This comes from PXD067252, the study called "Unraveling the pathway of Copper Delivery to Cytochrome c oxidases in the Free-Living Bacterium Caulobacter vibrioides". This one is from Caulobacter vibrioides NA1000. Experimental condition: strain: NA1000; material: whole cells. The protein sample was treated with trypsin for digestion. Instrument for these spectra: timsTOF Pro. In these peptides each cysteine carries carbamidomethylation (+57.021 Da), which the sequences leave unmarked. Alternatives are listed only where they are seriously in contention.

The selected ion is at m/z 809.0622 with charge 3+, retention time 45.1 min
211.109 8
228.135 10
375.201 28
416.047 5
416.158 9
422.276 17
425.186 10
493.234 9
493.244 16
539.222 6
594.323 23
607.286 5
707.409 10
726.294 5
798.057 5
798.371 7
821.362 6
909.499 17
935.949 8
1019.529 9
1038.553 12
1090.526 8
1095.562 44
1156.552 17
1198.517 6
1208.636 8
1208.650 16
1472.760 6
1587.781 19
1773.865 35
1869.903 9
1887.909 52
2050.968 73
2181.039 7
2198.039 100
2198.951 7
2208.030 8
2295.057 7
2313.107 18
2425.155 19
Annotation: 422.276 = y3 +FKK, 594.323 = y5 +GD, 707.409 = y6 +L, 909.499 = y8 +TT, 1038.553 = y9 +E, 1095.562 = y10 +G, 1208.650 = y11 +I, 1472.760 = y13 +TY, 1587.781 = y14 +D, 1773.865 = y15 +W, 1887.909 = y16 +N, 2050.968 = y17 +Y, 2198.039 = y18 +F, 1156.552 = y19++ +N, 228.135 = b2 +LN, 375.201 = b3 +F, 1869.903 = y16-H2O, 935.949 = y16-NH3++, 2181.039 = y18-NH3, 1090.526 = y18-H2O++, 2295.057 = y19-NH3, 211.109 = b2-NH3, 821.362 = b6-NH3, 2425.155 = parent, 416.158 = internal NWD, 539.222 = internal NFYN
First choice: LNFYNWDTYIGETTLGDFKK
Assignment confidence: almost certain, 99%
Modifications: none
Calculated mass: 2424.1638 Da
Mass error: +0.4 ppm
Cleavages seen: 14 of 19
From protein: Putrescine-binding periplasmic protein (CCNA_03239, A0A0H3CBV6)
Neutral mass: 2424.165 Da
Order not fixed by the main ion series: T8-Y9, G16-D17, F18-K20